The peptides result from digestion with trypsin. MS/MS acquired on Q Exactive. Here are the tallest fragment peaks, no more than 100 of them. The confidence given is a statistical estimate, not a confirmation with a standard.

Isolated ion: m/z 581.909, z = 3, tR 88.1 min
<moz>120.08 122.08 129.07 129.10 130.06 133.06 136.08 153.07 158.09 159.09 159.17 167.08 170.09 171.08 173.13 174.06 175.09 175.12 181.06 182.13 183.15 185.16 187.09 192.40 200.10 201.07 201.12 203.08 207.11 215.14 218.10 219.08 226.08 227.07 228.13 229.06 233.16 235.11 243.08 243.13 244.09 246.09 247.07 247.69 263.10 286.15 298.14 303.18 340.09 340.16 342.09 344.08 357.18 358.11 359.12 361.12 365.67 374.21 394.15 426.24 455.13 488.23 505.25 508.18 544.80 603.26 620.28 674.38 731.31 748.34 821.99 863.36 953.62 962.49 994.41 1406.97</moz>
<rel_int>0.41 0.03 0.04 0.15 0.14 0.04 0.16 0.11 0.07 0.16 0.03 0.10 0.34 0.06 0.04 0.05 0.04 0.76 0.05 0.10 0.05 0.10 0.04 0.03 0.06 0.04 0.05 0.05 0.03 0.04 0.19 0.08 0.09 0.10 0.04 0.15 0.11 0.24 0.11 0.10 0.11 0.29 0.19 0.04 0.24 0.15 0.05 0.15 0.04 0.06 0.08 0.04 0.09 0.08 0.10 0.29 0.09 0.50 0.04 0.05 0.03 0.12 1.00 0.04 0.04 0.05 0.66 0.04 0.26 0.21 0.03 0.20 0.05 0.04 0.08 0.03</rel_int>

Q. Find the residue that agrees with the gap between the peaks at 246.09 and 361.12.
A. That is a gap of 115.03, so it matches aspartate (D) (residue mass 115.03).

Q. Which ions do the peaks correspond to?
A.
  505.25 y4
  175.12 y1
  620.28 y5
  374.21 y3
  120.08 imm F
  246.09 b2
  361.12 b3
  731.31 y6-NH3
  235.11 int(DF-CO)
  263.10 int(DF)
  748.34 y6
  863.36 y7
  247.07 int(MD)
  218.10 a2
  303.18 y2
  286.15 y2-NH3
  229.06 b2-NH3
  488.23 y4-NH3
  244.09 int(DQ)
  359.12 int(DQD)
  243.13 int(LE)
  365.67 y6-H2O++
  357.18 y3-NH3
  994.41 y8
  219.08 int(MD-CO)
  158.09 y1-NH3
  200.10 int(AQ)
  603.26 b5-H2O
  203.08 int(MA)
  508.18 b4
  394.15 int(MDF)
  215.14 int(LE-CO)

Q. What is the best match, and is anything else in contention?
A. NMDFLEMDQDMAQR
Confidence in the match: confident, 99%

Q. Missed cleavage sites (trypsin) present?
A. Count: 0.